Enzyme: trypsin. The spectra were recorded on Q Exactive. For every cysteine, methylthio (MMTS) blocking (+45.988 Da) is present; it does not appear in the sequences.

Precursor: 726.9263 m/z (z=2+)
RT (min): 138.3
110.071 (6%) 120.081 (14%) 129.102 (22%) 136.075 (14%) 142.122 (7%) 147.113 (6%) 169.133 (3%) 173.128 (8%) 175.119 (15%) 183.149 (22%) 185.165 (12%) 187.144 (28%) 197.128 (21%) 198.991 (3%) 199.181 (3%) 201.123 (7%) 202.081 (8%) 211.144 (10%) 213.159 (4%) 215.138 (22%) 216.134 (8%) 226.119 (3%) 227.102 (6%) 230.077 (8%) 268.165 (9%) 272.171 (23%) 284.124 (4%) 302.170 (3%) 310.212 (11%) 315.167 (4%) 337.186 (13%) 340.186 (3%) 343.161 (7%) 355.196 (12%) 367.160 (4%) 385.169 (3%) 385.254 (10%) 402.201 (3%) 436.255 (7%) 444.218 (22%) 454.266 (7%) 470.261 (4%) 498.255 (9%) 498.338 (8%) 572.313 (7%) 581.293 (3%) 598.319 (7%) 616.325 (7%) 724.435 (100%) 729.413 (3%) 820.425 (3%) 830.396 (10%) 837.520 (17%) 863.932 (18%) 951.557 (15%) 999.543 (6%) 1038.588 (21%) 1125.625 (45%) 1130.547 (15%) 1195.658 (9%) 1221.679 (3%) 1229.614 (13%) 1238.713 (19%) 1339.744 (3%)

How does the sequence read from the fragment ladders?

From precursor m/z 726.9263 and charge 2+, the neutral mass comes to 1451.838 Da.

Here is the y series, read from the C-terminus and starting from water plus a proton (19.018):
y1 175.119: +156.101 = R
y2 272.171: +97.052 = P
y3 385.254: +113.083 = L/I
y4 498.338: +113.084 = L/I
y6 724.435: +226.097 = a gap (could be E + P, in either order)
y7 837.520: +113.085 = L/I
y8 951.557: +114.037 = N
y9 1038.588: +87.031 = S
y10 1125.625: +87.037 = S
y11 1238.713: +113.088 = L/I
y12 1339.744: +101.031 = T
Difference between MH+ and the last y ion: 113.10 = L/I

Take a proton (1.007) as the start and read the b series from the N-terminus:
b2 215.138: +214.131 = a gap (could be L/I + T, in either order)
b? 616.325: +401.187 = residues not identified by this step
b? 729.413: +113.088 = L/I

Result: LTLSSNL<gap 226.097>LLPR, incomplete where a mass is shown. Leu and Ile weigh the same, so both are written L.

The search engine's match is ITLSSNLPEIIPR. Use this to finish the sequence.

226.097: PE, 226.095 by calculation
Calculated mass 1451.835 Da; observed 1451.838 Da.

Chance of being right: 99%
Labelled peaks: 175.119 (y_1), 272.171 (y_2), 385.254 (y_3), 498.338 (y_4), 724.435 (y_6), 837.520 (y_7), 951.557 (y_8), 1038.588 (y_9), 1125.625 (y_10), 1238.713 (y_11), 1339.744 (y_12), 215.138 (b_2), 616.325 (b_6), 729.413 (b_7), 1221.679 (y_11-NH3), 197.128 (b_2-H2O), 310.212 (b_3-H2O), 598.319 (b_6-H2O), 187.144 (a_2), 173.128 (int(LS-CO)), 183.149 (int(LP-CO)), 201.123 (int(LS)), 202.081 (int(SN)), 211.144 (int(LP)), 227.102 (int(PE)), 302.170 (int(TLS)), 315.167 (int(SNL)), 340.186 (int(LPE))